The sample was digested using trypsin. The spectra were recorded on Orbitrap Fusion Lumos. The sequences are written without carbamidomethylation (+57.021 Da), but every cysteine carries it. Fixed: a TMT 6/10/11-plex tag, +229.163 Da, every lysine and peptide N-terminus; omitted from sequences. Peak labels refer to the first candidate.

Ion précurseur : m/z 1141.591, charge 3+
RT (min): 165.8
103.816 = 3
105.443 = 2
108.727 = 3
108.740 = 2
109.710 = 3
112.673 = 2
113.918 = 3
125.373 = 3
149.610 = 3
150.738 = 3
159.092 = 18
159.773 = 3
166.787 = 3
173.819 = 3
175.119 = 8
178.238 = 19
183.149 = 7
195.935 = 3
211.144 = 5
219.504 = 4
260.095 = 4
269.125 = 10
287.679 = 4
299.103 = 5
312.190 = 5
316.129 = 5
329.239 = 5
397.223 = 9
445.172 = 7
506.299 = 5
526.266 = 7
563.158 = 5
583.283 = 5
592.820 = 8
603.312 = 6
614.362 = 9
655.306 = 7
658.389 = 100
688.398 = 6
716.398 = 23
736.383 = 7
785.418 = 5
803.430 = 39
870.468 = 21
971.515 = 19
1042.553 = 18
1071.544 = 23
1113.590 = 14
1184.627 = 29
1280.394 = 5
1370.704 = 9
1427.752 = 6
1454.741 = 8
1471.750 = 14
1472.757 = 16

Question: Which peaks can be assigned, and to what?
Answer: 175.12 -> y1 | 658.39 -> y6 | 870.47 -> y8 | 971.52 -> y9 | 1042.55 -> y10 | 1113.59 -> y11 | 592.82 -> y12^2 | 329.24 -> b1 | 603.31 -> b3 | 716.40 -> b4 | 803.43 -> b5 | 1071.54 -> b8 | 1184.63 -> b9 | 1370.70 -> b10 | 1471.75 -> b11 | 785.42 -> b5-18 | 1454.74 -> b11-17 | 688.40 -> a4 | 183.15 -> PL-28 internal | 211.14 -> PL internal | 269.13 -> PGN internal | 312.19 -> TPL internal | 316.13 -> WE internal | 397.22 -> PLW internal | 445.17 -> WEE internal | 526.27 -> PLWE internal | 655.31 -> PLWEE internal | 159.09 -> immonium W | 1472.76 -> b11 13C

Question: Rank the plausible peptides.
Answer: VNCISPGNIWTPLWEELAAATPDPTATIR
Chance of being right: 0.99

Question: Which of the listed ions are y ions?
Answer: y1, y6, y8, y9, y10, y11 and y12.

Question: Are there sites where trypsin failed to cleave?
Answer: None.

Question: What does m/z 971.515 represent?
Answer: m/z 971.515 corresponds to y9, i.e. the last 9 residues (TPDPTATIR), charge 1+.